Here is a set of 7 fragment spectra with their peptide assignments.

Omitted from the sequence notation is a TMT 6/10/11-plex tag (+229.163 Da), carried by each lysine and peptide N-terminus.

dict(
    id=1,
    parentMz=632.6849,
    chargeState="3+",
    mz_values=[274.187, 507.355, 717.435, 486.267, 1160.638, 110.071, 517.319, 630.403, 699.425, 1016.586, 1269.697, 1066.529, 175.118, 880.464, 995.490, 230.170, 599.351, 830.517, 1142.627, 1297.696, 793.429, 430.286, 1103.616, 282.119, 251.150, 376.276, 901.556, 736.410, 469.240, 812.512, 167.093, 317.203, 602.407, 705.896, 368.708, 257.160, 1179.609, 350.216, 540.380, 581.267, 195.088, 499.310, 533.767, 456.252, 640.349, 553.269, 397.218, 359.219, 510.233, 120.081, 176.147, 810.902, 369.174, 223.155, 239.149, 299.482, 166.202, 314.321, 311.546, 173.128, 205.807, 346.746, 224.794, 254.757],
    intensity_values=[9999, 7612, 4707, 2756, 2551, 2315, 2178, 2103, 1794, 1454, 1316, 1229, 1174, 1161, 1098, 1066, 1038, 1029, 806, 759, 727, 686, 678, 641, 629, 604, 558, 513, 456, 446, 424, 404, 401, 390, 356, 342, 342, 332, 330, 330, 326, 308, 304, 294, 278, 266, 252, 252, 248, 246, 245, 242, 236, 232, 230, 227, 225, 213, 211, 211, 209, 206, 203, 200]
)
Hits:
#1 SLSLSLADSGHLPDVR (very high, 99%)
Chemical formula: C79[13C]4H139N22[15N]O27
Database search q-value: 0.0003
Peak annotations:
immonium H 110.071
GH-CO internal 167.093
y1 175.118
GH internal 195.088
HL-CO internal 223.155
whole tag 230.170
HL internal 251.150
y2-NH3 257.160
y2 274.187
SGH internal 282.119
b1 317.203
y6²⁺ 368.708
y7²⁺ 397.218
b2 430.286
y4-NH3 469.240
y4 486.267
b3-H2O 499.310
b3 517.319
y10²⁺ 533.767
y5 599.351
a4 602.407
b4 630.403
b11-H2O²⁺ 640.349
b5-H2O 699.425
b12²⁺ 705.896
b5 717.435
y6 736.410
y7 793.429
b6-H2O 812.512
b6 830.517
y8 880.464
b7 901.556
y9 995.490
b8 1016.586
y10 1066.529
b9 1103.616
b10-H2O 1142.627
b10 1160.638
y11 1179.609
a11 1269.697
b11 1297.696

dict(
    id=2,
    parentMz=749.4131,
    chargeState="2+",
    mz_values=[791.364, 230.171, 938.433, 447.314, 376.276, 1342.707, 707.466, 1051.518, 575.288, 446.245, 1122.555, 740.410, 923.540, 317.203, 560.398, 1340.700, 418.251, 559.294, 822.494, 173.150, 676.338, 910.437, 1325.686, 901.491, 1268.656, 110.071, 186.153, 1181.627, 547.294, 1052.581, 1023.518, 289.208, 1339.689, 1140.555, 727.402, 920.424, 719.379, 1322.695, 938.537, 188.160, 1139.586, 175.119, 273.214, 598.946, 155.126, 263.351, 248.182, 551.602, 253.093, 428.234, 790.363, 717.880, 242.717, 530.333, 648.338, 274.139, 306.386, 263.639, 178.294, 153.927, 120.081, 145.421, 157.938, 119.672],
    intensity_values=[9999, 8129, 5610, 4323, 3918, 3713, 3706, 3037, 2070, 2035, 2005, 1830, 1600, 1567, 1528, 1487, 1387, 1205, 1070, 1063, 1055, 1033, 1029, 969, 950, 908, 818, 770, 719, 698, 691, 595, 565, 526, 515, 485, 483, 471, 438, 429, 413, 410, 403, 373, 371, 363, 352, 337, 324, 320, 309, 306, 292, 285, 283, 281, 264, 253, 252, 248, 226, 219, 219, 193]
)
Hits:
#1 SEETDFIAK (very high, 99%)
Chemical formula: C61[13C]8H110N12[15N]2O22
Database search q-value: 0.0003
Source protein: E3 SUMO-protein ligase RanBP2 (RANBP2, A0A8C0PI74)
Peak annotations:
immonium F 120.081
whole tag 230.171
a1 289.208
b1 317.203
y1 376.276
a2 418.251
b2-H2O 428.234
b2 446.245
y2 447.314
a3 547.294
y3 560.398
b3 575.288
a4 648.338
b4 676.338
y4 707.466
parent-H2O²⁺ 740.410
b5 791.364
y5 822.494
a6 910.437
b6-H2O 920.424
y6 923.540
b6 938.433
a7 1023.518
b7 1051.518
y7 1052.581
b8 1122.555
y8 1181.627

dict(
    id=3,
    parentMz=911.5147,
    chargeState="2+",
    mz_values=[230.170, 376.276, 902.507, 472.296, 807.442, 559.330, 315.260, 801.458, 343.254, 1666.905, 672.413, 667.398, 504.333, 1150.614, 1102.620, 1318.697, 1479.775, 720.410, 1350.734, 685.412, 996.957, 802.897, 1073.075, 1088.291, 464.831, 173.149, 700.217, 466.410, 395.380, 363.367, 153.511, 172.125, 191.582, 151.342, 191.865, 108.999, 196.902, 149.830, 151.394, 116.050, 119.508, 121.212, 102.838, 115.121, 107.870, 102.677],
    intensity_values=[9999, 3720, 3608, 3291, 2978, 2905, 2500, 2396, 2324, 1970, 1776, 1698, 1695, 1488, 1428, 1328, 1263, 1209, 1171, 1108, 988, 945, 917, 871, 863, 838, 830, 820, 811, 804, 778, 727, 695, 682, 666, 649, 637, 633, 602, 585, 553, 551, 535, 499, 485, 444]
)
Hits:
#1 LESLETLSSEQK (very high, 99%)
Chemical formula: C73[13C]8H138N16[15N]2O28
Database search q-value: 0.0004
Source protein: WD repeat-containing protein 35 (WDR35, A0A8C0NEL5)
Peak annotations:
whole tag 230.170
a1 315.260
b1 343.254
y1 376.276
b2 472.296
y2 504.333
b3 559.330
b4 672.413
y4 720.410
b5 801.458
y5 807.442
b6 902.507
b8 1102.620
y8 1150.614
b10 1318.697
y10 1350.734
y11 1479.775

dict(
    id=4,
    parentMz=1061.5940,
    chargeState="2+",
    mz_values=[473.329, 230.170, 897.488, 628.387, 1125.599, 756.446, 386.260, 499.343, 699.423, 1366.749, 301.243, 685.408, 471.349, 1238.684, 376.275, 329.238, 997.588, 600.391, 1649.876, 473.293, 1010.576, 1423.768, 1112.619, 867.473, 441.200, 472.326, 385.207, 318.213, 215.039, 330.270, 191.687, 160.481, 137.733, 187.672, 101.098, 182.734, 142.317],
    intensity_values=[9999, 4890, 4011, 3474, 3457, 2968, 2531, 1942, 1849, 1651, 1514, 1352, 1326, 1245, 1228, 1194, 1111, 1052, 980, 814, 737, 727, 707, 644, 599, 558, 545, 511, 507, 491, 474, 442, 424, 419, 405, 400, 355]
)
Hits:
#1 VGLEGPDIDLQGPEPK (very high, 99%)
Chemical formula: C89[13C]8H158N20[15N]2O30
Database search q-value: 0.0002
Source protein: AHNAK nucleoprotein (AHNAK, A0A8C0MJ24)
Peak annotations:
whole tag 230.170
a1 301.243
b1 329.238
y1 376.275
b2 386.260
PDID internal 441.200
a3 471.349
y2 473.329
b3 499.343
a4 600.391
b4 628.387
b5 685.408
y4 699.423
y5 756.446
y6-NH3 867.473
b7 897.488
y7 997.588
b8 1010.576
y8 1112.619
b9 1125.599
b10 1238.684
b11 1366.749
b12 1423.768

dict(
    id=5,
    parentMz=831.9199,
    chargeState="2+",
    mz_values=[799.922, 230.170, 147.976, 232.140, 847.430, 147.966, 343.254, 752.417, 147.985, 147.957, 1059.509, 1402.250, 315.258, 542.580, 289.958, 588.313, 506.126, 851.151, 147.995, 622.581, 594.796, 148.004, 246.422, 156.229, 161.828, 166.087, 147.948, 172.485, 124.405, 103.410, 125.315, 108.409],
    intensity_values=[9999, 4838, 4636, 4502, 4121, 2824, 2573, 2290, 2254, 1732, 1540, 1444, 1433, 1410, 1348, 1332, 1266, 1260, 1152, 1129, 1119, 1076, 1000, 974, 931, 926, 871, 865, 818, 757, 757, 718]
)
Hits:
#1 LM[Oxidation]NPDGTTLQDGR (high, 90%)
Chemical formula: C65[13C]4H116N19[15N]O25S
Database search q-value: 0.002
Source protein: Dedicator of cytokinesis 5 (DOCK5, A0A8C0Z341)
Peak annotations:
whole tag 230.170
y2 232.140
a1 315.258
b1 343.254
y5 588.313
b5-CH4SO 752.417
parent-CH4SO²⁺ 799.922
y8 847.430
y10 1059.509

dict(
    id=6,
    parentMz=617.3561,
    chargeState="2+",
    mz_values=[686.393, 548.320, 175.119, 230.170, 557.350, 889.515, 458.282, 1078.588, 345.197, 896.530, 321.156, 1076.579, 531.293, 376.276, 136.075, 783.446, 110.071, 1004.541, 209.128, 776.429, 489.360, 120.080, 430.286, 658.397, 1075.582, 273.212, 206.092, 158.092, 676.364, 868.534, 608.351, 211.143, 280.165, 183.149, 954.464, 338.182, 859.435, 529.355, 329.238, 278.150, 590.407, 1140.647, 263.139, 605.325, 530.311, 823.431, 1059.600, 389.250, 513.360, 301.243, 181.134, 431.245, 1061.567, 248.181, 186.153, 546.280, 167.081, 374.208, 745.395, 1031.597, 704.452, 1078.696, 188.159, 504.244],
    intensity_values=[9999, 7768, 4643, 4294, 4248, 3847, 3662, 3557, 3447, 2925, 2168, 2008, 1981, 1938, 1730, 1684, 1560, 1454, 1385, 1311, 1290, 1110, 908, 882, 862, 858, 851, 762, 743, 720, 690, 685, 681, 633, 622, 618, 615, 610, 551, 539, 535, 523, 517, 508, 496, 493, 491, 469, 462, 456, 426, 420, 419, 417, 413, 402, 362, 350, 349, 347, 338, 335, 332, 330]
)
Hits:
#1 DLVEPLYR (very high, 99%)
Chemical formula: C54[13C]4H93N12[15N]O16
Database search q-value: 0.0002
Peak annotations:
immonium Y 136.075
y1-NH3 158.092
y1 175.119
PL-CO internal 183.149
PL internal 211.143
whole tag 230.170
y2-NH3 321.156
y2 338.182
b1 345.197
PLY internal 374.208
a2 430.286
b2 458.282
a3 529.355
y4-H2O 530.311
y4-NH3 531.293
y4 548.320
b3 557.350
parent-H2O²⁺ 608.351
a4 658.397
b4 686.393
y6 776.429
b5 783.446
a6 868.534
y7 889.515
b6 896.530
a7 1031.597
b7 1059.600

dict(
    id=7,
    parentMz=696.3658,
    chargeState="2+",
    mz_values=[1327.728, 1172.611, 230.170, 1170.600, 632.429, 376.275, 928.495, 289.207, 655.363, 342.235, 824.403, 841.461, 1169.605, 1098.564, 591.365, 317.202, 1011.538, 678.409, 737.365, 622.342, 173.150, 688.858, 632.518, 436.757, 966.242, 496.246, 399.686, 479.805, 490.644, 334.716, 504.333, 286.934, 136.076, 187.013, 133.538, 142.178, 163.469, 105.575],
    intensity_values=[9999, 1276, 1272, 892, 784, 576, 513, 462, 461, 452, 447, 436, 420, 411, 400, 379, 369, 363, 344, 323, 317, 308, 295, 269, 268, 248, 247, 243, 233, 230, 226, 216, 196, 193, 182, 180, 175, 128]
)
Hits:
#1 SM[Oxidation]SYSSQK (high, 90%)
Chemical formula: C53[13C]8H100N12[15N]2O20S
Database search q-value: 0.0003
Source protein: Palmitoyltransferase ZDHHC5 (ZDHHC5, Q2THW9)
Peak annotations:
immonium Y 136.076
whole tag 230.170
a1 289.207
b1 317.202
y1 376.275
y2 504.333
y3 591.365
b5-CH4SO 737.365
b6-CH4SO 824.403
y5 841.461
y6 928.495
y7-CH4SO 1011.538

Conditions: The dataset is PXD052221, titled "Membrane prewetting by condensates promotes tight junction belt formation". organism=Canis lupus familiaris. enzyme=trypsin. Recorded on Orbitrap Fusion Lumos.